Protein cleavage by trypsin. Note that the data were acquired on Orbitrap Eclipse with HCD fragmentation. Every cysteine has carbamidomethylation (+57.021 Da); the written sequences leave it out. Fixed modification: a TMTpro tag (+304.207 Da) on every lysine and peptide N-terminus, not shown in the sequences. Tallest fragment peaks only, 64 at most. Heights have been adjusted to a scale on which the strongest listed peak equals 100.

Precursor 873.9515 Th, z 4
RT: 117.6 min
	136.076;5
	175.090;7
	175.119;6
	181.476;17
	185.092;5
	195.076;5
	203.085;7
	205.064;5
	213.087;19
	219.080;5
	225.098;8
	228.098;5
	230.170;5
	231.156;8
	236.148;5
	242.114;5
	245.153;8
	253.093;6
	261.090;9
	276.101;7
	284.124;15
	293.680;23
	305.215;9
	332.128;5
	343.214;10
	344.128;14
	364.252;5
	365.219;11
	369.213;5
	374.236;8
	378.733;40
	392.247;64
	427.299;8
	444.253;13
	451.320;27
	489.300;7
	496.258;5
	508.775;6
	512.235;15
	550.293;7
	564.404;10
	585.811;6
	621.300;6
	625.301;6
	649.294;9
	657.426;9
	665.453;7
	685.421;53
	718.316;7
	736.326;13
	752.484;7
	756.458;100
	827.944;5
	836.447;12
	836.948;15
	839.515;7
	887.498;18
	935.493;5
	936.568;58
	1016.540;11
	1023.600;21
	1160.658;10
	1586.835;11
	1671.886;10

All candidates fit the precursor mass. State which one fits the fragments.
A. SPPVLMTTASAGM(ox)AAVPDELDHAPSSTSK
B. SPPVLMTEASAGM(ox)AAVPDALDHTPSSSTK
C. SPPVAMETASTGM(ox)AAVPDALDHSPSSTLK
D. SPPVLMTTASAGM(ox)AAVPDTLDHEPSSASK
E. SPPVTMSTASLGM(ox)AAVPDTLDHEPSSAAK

Option: C; peptide: SPPVAMETASTGM(ox)AAVPDALDHSPSSTLK.

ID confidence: 0.99
Assignments: 175.090: int. AM-CO, 185.092: int. SP, 203.085: int. AM, 205.064: int. GM(ox), 213.087: int. PD, 219.080: int. M(ox)A, 225.098: int. HS, 253.093: int. DH, 261.090: int. ME, 276.101: int. GM(ox)A, 284.124: int. PDA, 305.215: cleaved tag, 332.128: int. AME, 364.252: a1, 365.219: int. PPVA, 392.247: b1, 451.320: y1, 489.300: b2, 496.258: int. PPVAM, 512.235: int. PDALD, 564.404: y2, 625.301: int. PPVAME, 649.294: int. PDALDH, 657.426: a4, 665.453: y3, 685.421: b4, 752.484: y4, 756.458: b5, 836.447: y13++, 836.948: y13++ iso1, 839.515: y5, 887.498: b6, 936.568: y6, 1016.540: b7, 1023.600: y7, 1160.658: y8, 1671.886: y13